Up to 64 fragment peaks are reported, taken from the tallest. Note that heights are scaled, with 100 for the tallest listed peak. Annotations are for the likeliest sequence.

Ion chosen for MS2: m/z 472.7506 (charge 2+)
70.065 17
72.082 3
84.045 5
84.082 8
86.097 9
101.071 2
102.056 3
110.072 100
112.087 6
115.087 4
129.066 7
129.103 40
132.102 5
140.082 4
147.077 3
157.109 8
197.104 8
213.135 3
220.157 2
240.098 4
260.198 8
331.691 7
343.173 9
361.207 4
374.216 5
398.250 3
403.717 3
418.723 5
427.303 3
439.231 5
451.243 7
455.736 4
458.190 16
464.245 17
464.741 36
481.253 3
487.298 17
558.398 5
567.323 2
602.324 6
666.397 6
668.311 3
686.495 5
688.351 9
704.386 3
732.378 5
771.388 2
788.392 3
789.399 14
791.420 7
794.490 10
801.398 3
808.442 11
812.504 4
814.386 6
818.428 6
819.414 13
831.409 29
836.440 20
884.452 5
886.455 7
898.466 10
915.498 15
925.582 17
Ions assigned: 132.10 [y1 +L]; 487.30 [y4 +ARQ]; 602.32 [y5 +D]; 788.39 [y7 +AD]; 343.17 [b3 +RAD]; 398.25 [y3-H2O]; 668.31 [b6-NH3]; 84.05 [imm(Q-NH3)]; 86.10 [imm(L/I)]; 101.07 [imm(Q)]; 112.09 [imm(R-NH3)]
Candidate: RADDARQL, 90%
Modifications: none; Elemental formula: C37H65N15O14; Monoisotopic mass: 943.4835 Da; Mass error: +3.3 ppm; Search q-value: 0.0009

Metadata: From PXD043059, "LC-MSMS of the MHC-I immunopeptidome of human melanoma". Derived from Homo sapiens. Experimental condition: extract: MHC class I immunoprecipitated peptides. Protease treatment was omitted before the peptides were measured. Spectrometer: orbitrap.